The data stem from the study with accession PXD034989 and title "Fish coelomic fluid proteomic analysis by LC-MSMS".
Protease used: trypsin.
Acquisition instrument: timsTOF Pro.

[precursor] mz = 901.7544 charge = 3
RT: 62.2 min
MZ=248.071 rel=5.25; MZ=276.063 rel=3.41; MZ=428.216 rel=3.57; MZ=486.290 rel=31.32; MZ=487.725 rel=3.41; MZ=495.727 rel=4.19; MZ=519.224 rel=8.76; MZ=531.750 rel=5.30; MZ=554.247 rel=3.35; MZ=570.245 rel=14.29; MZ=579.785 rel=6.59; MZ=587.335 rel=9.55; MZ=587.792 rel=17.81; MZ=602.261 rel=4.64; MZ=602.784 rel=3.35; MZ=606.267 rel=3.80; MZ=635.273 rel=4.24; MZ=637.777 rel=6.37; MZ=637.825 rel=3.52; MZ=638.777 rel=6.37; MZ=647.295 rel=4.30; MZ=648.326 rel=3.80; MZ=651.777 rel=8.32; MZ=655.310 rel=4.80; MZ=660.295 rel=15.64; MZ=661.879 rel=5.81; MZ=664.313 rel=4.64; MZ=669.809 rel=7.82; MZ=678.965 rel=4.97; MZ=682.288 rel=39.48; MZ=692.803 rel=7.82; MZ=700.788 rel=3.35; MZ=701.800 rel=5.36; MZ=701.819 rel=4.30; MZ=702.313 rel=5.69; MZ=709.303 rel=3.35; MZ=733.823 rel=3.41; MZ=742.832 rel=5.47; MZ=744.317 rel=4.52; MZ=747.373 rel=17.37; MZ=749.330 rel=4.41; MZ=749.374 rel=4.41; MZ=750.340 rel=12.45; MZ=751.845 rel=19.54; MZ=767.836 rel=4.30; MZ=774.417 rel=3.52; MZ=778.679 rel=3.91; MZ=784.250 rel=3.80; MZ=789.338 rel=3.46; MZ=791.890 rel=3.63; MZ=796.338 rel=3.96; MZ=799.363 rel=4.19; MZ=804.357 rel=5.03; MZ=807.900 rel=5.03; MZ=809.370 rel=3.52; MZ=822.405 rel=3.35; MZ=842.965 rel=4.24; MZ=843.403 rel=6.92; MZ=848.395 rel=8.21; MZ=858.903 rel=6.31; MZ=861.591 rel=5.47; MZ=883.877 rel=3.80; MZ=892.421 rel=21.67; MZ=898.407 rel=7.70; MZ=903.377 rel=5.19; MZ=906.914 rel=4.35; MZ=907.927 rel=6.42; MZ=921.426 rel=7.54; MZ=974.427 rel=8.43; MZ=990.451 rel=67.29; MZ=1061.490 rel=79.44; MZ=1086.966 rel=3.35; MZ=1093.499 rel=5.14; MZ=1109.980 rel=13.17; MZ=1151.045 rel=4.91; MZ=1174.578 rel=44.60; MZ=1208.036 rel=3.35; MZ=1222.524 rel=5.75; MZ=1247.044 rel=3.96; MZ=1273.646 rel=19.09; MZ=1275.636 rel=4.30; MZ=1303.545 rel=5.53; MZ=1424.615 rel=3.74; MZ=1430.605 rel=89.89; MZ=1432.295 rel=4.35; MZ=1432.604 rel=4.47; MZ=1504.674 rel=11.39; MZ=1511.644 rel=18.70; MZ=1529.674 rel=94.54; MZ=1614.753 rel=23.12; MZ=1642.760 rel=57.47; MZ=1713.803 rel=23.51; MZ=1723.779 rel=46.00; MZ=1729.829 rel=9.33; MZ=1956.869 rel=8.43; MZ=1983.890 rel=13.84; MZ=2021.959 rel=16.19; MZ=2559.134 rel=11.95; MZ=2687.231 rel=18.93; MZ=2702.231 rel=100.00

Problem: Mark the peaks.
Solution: {"y4": 486.290, "y5 +T": 587.335, "y6 +C[+57.0215]": 747.373, "y8 +QD": 990.451, "y8 2+": 495.727, "y9 +A": 1061.490, "y10 +L": 1174.578, "y10 2+": 587.792, "y11 +V": 1273.646, "y17": 2021.959, "b5": 682.288, "b7 +PI": 892.421, "b9 2+ +SC[+57.0215]": 570.245, "b10 2+ +Y": 651.777, "b11 +Q": 1430.605, "b12 +V": 1529.674, "b13 +L": 1642.760, "b14 +A": 1713.803, "b15 2+ +Q": 921.426, "b16 +D": 1956.869, "b20 2+": 1222.524, "b12-H2O": 1511.644, "b14-H2O 2+": 848.395, "a13": 1614.753, "int(SC[+57.0215])": 248.071, "int(DC[+57.0215])": 276.063, "int(LAQD)": 428.216, "int(KNEM[+15.9949])": 519.224, "int(PISC[+57.0215]YQ)": 749.330}

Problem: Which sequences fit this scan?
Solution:
1. YKNEM[+15.9949]PISC[+57.0215]YQVLAQDC[+57.0215]TPELK (firm, 99%)

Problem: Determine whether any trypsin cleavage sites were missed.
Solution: Missed cleavages: 1; C-terminal to K2.

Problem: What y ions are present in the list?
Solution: y4, y5, y6, y8, y9, y10, y11 and y17.

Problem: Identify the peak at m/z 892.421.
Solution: The m/z 892.421 peak is b7, meaning the first 7 residues (YKNEMPI), charge 1+.

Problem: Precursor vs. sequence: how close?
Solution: With a calculated m/z of 901.7536, the error comes to +0.9 ppm.